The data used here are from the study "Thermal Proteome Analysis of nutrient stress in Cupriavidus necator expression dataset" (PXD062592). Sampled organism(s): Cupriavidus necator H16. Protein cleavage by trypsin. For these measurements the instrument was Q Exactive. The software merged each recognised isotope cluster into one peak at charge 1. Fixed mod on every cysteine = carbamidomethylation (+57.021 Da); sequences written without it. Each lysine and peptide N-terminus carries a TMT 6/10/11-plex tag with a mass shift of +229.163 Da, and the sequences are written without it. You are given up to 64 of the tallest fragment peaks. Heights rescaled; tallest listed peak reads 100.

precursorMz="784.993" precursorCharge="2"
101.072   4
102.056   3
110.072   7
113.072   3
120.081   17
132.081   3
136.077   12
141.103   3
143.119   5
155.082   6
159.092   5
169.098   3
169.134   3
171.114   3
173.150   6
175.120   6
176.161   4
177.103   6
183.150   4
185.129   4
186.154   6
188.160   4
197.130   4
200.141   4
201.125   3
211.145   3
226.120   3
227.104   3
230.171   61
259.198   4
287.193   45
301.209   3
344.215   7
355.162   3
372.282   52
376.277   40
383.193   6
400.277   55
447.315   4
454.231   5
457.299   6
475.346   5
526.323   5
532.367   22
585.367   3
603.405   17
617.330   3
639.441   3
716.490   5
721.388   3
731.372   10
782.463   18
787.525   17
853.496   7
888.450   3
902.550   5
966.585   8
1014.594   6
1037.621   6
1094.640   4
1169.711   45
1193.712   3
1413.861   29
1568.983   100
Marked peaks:
- int GL-CO, 143.119
- int PG, 155.082
- int GL, 171.114
- int IP-CO, 183.150
- int AL, 185.129
- int IP, 211.145
- whole tag, 230.171
- a1, 259.198
- b1, 287.193
- a2, 372.282
- y1, 376.277
- int PGLD, 383.193
- b2, 400.277
- int PGLDA, 454.231
- y2, 475.346
- y3, 532.367
- y4, 603.405
- y5, 716.490
- b6, 782.463
- y6, 787.525
- b7, 853.496
- y7, 902.550
- b8, 966.585
- b9, 1037.621
- b10, 1094.640
- y10, 1169.711
- b11, 1193.712
- parent, 1568.983
Rank 1: GIPGLDALAGVK
Match confidence: 0.99
Modifications: only the fixed ones
Formula: C66[13C]8H127N15[15N]2O19
Calculated monoisotopic mass: 1567.9703 Da
Share of listed intensity explained: 74%
Bonds covered: 9 of 11
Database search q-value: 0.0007
Source protein: Poly(3-hydroxyalkanoate) polymerase subunit PhaC (phaC, P23608)
Organism: Cupriavidus necator
Precursor neutral mass: 1567.971 Da
Residues the ladder does not order: P3-L5